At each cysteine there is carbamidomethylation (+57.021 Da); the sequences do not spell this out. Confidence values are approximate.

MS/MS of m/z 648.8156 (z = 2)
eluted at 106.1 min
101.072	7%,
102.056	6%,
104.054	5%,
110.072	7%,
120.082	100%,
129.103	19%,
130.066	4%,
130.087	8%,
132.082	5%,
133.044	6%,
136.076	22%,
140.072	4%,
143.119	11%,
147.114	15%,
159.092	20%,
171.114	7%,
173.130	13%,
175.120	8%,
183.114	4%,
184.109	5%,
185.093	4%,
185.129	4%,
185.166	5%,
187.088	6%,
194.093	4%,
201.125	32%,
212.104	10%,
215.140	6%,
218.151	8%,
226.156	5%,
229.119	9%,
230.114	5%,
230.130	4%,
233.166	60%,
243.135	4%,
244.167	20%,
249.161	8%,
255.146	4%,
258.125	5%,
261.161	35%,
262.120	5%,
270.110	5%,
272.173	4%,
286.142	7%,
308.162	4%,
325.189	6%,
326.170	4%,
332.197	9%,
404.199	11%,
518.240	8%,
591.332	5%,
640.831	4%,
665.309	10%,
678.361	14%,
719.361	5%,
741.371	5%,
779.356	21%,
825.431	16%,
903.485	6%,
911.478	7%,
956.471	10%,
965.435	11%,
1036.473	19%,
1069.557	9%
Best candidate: FLAWNFNCPK
ID confidence: 99%
Modifications: only the fixed ones; Formula: C62H85N15O14S; Precursor error: +3.5 ppm; Explained intensity: 55%; Backbone bonds with an ion: 8 of 9; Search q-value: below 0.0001; Taxon: Candida albicans; Measured neutral mass: 1295.617 Da; Residues whose order the peaks leave open: F1-L2
Peak labels: 120.082 (Imm-F); 129.103 (y1-H2O); 130.087 (y1-NH3); 133.044 (Imm-C(cam)); 147.114 (y1); 159.092 (Imm-W); 185.129 (internal LA); 226.156 (y2-H2O); 230.130 (internal AW-CO); 233.166 (a2); 244.167 (y2); 258.125 (internal AW); 261.161 (b2); 262.120 (internal NF); 332.197 (b3); 404.199 (y3); 518.240 (y4); 665.309 (y5); 779.356 (y6); 965.435 (y7); 1036.473 (y8)

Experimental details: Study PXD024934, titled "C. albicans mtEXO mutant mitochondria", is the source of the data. The analysed material came from Candida albicans. Conditions of this sample: material: isolated mitochondria; extract: FASP trypsin digest. The digesting enzyme was trypsin. Run on LTQ Orbitrap Elite, fragmented with HCD.